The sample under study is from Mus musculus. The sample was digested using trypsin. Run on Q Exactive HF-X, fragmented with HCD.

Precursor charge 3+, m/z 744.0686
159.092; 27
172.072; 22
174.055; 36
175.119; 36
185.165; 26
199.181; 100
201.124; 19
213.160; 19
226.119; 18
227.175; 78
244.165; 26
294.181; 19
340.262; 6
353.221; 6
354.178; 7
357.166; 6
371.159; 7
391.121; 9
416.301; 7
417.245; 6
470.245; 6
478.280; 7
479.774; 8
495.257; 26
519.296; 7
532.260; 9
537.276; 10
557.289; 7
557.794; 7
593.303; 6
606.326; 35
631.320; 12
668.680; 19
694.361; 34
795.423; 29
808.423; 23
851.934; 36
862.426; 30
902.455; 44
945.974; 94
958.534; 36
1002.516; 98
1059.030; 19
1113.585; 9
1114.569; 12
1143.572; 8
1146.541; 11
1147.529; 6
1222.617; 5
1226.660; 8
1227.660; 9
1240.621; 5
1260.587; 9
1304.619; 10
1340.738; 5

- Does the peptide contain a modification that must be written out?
  No, none to report.

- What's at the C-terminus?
  Arginine (R).

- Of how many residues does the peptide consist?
  Its length is 19 residues.

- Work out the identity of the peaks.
  175.119: y1, 417.245: y3, 537.276: y8(2+), 694.361: y11(2+), 808.423: y13(2+), 851.934: y14(2+), 902.455: y15(2+), 945.974: y16(2+), 1002.516: y17(2+), 668.680: y17(3+), 227.175: b2, 340.262: b3, 199.181: a2, 201.124: internal-LS

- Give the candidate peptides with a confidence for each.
  - LLLSTSLDAKDELEERLER: very strong